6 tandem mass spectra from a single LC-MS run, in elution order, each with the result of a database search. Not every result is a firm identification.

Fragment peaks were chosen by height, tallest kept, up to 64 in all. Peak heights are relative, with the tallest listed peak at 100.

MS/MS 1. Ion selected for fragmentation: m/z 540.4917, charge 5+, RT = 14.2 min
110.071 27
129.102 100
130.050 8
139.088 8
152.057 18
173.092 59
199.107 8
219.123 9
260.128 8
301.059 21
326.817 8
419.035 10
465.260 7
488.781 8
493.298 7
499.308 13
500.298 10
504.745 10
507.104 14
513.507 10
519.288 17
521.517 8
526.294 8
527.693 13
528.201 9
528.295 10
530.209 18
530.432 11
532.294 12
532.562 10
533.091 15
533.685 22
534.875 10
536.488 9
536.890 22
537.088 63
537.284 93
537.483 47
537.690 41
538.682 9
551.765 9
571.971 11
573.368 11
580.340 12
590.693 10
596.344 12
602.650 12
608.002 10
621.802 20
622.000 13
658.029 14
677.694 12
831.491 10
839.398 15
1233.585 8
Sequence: unidentified

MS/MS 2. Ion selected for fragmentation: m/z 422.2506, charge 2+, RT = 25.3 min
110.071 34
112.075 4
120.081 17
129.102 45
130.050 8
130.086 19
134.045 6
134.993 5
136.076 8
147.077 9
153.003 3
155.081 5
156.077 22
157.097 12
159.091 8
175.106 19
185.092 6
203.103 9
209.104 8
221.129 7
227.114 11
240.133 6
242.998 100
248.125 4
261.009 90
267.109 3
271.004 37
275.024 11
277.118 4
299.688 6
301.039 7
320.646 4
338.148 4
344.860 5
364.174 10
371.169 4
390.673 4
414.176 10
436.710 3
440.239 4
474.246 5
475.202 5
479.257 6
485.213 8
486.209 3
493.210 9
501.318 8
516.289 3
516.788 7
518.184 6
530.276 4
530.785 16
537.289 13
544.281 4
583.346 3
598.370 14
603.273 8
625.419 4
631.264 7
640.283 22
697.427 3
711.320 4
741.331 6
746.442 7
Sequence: unknown

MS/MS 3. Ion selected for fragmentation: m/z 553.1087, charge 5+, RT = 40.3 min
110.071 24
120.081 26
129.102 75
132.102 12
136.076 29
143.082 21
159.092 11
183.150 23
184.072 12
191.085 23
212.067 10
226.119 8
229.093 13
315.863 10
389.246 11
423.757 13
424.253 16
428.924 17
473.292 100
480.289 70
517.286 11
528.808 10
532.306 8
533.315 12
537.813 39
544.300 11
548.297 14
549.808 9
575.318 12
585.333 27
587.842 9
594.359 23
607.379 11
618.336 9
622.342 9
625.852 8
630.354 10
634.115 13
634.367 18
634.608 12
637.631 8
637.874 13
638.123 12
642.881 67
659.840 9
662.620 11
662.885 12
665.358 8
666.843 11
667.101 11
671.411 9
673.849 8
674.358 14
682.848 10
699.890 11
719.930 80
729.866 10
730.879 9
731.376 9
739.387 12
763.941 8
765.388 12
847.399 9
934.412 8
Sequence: NNWVVRHNSKEIPIEPAPHLRRV
Reliability: 0.90
Other contenders: none
Explained peaks:
* 473.29 = y(8)++
* 642.88 = y(11)++
* 537.81 = y(9)++
* 110.07 = imm. H
* 594.36 = y(10)++
* 634.37 = y(11)-NH3++
* 428.92 = y(11)+++
* 229.09 = b(2)+
* 739.39 = b(12)++
* 159.09 = imm. W
* 389.25 = y(6)++
* 682.85 = b(11)++
* 212.07 = b(2)-NH3+
* 315.86 = y(8)+++
* 528.81 = y(9)-H2O++
* 731.38 = b(12)-NH3++ 13C
* 730.88 = b(12)-NH3++
* 763.94 = y(13)++

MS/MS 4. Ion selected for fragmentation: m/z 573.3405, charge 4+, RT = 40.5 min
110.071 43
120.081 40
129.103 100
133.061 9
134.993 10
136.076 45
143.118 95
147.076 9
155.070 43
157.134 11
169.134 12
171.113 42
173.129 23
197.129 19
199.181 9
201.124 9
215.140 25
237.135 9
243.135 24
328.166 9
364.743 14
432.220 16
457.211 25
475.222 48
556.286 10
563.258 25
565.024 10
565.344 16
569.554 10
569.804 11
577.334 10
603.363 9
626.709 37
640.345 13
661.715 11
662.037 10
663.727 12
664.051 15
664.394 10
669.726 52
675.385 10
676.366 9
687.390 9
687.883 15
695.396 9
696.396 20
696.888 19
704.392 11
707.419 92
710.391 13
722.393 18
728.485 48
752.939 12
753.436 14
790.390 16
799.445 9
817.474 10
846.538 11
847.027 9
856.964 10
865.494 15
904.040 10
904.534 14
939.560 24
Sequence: AVLEADFAKRGYKLPKVRKT
Reliability: 0.90
Other contenders: none
Explained peaks:
* 143.12 = a(2)+
* 707.42 = y(18)+++
* 669.73 = y(17)+++
* 728.49 = y(6)+
* 136.08 = imm. Y
* 171.11 = b(2)+
* 120.08 = imm. F
* 626.71 = y(16)+++
* 939.56 = y(16)++
* 904.53 = y(15)++ 13C
* 364.74 = y(6)++
* 904.04 = y(15)++

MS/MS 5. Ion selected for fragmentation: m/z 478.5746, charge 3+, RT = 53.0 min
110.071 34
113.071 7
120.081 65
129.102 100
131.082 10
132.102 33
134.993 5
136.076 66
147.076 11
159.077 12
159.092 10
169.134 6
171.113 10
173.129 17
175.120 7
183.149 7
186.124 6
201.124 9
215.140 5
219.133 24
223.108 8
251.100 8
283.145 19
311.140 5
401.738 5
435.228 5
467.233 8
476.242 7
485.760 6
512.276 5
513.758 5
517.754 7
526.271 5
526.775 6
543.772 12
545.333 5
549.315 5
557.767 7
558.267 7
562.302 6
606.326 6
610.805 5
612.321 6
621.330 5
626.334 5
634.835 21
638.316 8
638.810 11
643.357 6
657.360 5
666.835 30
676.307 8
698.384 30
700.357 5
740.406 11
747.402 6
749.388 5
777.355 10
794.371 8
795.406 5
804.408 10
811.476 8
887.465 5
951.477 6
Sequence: TGM(+15.99)DRSLKFYSL
Reliability: 0.90
Other contenders: none
Explained peaks:
* 136.08 = imm. Y
* 120.08 = imm. F
* 132.10 = y(1)+
* 666.84 = y(11)++
* 219.13 = y(2)+
* 634.84 = y(11)-CH4SO++
* 159.08 = b(2)+
* 777.36 = b(7)+
* 131.08 = a(2)+
* 201.12 = y(2)-H2O+
* 517.75 = b(9)-H2O++
* 657.36 = y(5)+

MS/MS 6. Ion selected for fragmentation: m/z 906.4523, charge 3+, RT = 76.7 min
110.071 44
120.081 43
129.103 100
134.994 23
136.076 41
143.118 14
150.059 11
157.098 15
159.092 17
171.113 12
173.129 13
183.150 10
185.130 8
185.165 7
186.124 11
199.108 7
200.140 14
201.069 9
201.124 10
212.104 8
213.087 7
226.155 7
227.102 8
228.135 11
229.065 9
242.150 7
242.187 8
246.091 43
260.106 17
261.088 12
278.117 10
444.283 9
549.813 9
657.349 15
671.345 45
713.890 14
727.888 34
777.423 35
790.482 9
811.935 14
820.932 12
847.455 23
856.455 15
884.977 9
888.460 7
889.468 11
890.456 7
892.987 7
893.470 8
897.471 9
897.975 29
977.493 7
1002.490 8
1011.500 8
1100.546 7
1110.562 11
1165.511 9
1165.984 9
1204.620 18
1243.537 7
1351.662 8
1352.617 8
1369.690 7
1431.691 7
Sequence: unassigned

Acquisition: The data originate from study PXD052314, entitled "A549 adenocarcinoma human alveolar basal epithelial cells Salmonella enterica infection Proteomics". Species in the dataset: Escherichia coli and Homo sapiens. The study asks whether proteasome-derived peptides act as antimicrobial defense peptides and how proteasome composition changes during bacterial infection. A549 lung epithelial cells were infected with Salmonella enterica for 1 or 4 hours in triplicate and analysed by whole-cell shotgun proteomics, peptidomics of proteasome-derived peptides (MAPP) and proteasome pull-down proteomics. Sample details: strain: A549; material: cells. Take into account that no protease digestion was applied to these peptides. Spectra from Orbitrap Exploris 480, fragmentation method HCD.